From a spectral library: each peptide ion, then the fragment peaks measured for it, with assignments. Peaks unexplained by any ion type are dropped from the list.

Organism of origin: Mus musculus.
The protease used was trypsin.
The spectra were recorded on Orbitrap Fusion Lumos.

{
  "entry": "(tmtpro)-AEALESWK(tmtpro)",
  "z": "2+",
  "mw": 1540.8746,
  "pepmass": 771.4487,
  "mz": [305.21, 348.26, 376.26, 451.32, 477.31, 505.30, 576.33, 637.40, 689.42, 724.44, 818.46, 853.48, 887.48, 905.50, 966.57, 1037.61],
  "intensity": [59, 31, 64, 93, 15, 72, 100, 59, 76, 56, 86, 24, 22, 44, 15, 23],
  "annotation": ["tag ion", "a1", "b1", "y1", "a2", "b2", "b3", "y2", "b4", "y3", "b5", "y4", "b6-H2O", "b6", "y5", "y6"]
}
ID confidence: very high, 99%

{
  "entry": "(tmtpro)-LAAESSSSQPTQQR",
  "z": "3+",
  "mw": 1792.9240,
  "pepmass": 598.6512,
  "mz": [101.07, 102.06, 147.08, 157.06, 158.09, 175.07, 175.12, 198.09, 201.09, 216.10, 286.15, 303.18, 305.22, 309.16, 315.17, 327.17, 370.20, 390.31, 414.22, 418.30, 431.24, 489.34, 532.29, 532.38, 560.38, 611.33, 612.32, 629.34, 661.42, 689.42, 740.37, 757.40, 776.45, 844.43, 931.47, 1018.49, 1105.53],
  "intensity": [14, 28, 6, 10, 6, 7, 23, 4, 5, 6, 4, 7, 6, 5, 6, 3, 4, 6, 5, 27, 7, 58, 14, 4, 68, 7, 13, 100, 6, 48, 10, 10, 14, 14, 9, 5, 3],
  "annotation": ["immonium Q", "immonium E", "int(SS-CO)", "int(SS-H2O)", "y1-NH3", "int(SS)", "y1", "int(SQ-H2O)", "int(AE)", "int(SQ)", "y2-NH3", "y2", "tag ion", "int(QPT-H2O)", "y5^2+", "int(QPT)", "y6-H2O^2+", "a1", "y3-NH3", "b1", "y3", "b2", "y4", "a3", "b3", "y5-H2O", "y5-NH3", "y5", "a4", "b4", "y6-NH3", "y6", "b5", "y7", "y8", "y9", "y10"]
}
ID confidence: very high, 99%

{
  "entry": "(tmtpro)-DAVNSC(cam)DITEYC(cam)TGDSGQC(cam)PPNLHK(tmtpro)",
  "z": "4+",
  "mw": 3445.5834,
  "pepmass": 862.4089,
  "mz": [136.08, 203.10, 231.10, 276.07, 305.22, 324.10, 363.10, 420.25, 451.32, 456.79, 491.28, 505.31, 585.32, 588.38, 590.35, 701.47, 704.39, 791.43, 912.57, 951.45, 1009.62, 1066.49, 1179.59, 1180.59, 1409.65],
  "intensity": [37, 16, 17, 16, 17, 14, 22, 27, 69, 17, 42, 74, 12, 42, 100, 13, 74, 47, 29, 17, 77, 84, 11, 14, 19],
  "annotation": ["immonium Y", "int(TE-CO)", "int(TE)", "int(C(cam)D)", "tag ion", "int(YC(cam))", "int(SC(cam)D)", "b1", "y1", "y5^2+", "b2", "y6^2+", "y7^2+", "y2", "b3", "y3", "b4", "b5", "y5", "b6", "y6", "b7", "b8", "b8 iso1", "b10"]
}
ID confidence: very high, 99%